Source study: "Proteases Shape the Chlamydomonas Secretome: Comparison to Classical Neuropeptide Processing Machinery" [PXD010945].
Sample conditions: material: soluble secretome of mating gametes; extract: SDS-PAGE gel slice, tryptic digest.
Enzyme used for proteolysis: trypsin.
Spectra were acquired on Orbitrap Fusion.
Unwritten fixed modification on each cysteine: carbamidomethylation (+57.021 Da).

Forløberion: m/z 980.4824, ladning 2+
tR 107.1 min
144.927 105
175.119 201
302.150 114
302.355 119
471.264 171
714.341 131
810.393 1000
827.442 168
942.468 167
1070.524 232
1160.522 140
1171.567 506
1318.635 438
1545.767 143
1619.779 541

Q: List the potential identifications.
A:
1. GVPSPGFFTQDLENPAQR: 0.99

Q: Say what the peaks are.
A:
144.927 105 unassigned
175.119 201 y1
302.150 114 internal PGF
302.355 119 unassigned
471.264 171 y4
714.341 131 unassigned
810.393 1000 y14^2
827.442 168 y7
942.468 167 y8
1070.524 232 y9
1160.522 140 unassigned
1171.567 506 y10
1318.635 438 y11
1545.767 143 unassigned
1619.779 541 y14